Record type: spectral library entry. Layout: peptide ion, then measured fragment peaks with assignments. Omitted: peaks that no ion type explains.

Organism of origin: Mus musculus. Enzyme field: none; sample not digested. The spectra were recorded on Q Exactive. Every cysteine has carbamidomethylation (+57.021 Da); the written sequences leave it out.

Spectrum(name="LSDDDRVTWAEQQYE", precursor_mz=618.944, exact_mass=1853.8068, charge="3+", data=[
    (136.076, 100, "imm Y"),
    (148.060, 42, "y1"),
    (311.123, 39, "y2"),
    (101.070, 24, "imm Q"),
    (102.055, 23, "imm E"),
    (1288.564, 20, "b11"),
    (130.050, 18, "y1-H2O"),
    (902.413, 16, "b8"),
    (201.123, 15, "b2"),
    (1088.489, 14, "b9"),
    (159.091, 12, "imm W"),
    (1159.525, 11, "b10"),
    (173.129, 7, "a2")
])
How sure: 0.99

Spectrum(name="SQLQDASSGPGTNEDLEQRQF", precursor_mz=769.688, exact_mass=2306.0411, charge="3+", data=[
    (216.098, 100, "b2"),
    (1433.653, 54, "y12"),
    (707.347, 49, "y5"),
    (935.456, 49, "y7"),
    (578.305, 49, "y4"),
    (1178.542, 29, "y9"),
    (120.081, 27, "imm F"),
    (450.247, 26, "y3"),
    (1490.693, 25, "y13"),
    (820.432, 23, "y6"),
    (1416.642, 23, "y12-NH3"),
    (1064.499, 20, "y8"),
    (329.182, 20, "b3"),
    (1472.666, 14, "y13-H2O"),
    (643.304, 13, "b6"),
    (166.086, 11, "y1"),
    (244.093, 11, "int. QD"),
    (357.178, 9, "int. LQD"),
    (614.238, 9, "int. PGTNED"),
    (199.072, 9, "b2-NH3"),
    (242.150, 9, "int. QL"),
    (626.281, 8, "b6-NH3"),
    (1161.521, 8, "y9-NH3"),
    (294.144, 7, "y2"),
    (1646.731, 7, "y15-H2O"),
    (457.242, 7, "b4")
])
How sure: 0.99